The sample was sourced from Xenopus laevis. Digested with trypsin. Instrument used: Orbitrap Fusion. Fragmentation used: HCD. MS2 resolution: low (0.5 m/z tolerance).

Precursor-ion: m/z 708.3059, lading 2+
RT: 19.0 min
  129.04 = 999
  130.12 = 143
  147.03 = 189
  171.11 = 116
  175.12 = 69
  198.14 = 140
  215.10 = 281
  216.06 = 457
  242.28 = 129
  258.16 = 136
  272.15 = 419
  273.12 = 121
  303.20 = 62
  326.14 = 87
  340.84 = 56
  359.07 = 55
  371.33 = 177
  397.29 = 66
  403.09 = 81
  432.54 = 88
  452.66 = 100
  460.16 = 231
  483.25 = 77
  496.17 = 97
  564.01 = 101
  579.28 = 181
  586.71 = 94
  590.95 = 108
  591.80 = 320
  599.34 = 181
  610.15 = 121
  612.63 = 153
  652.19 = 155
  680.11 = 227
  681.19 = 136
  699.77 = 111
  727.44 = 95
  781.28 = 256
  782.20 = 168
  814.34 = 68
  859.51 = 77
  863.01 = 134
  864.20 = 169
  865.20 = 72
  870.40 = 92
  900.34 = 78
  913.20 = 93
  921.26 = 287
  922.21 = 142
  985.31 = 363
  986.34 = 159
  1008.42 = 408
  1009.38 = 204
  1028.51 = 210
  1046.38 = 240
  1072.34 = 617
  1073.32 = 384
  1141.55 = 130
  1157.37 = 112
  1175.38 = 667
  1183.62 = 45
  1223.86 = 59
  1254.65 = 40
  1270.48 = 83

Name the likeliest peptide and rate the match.
1. GASQSGM(ox)TGYGMPR, firm

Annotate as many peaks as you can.
b2 129.04; y10 1072.34; b3 216.06; y2 272.15; y10 iso1 1073.32; y9 985.31; y11-H2O++ 591.80; y7 781.28; y4 460.16; y6 or y13++ 680.11; y7 iso1 782.20; y9 iso1 986.34; b3-H2O 198.14; b4-H2O 326.14; y12-NH3 1270.48; y3 or a5 403.09; y1 175.12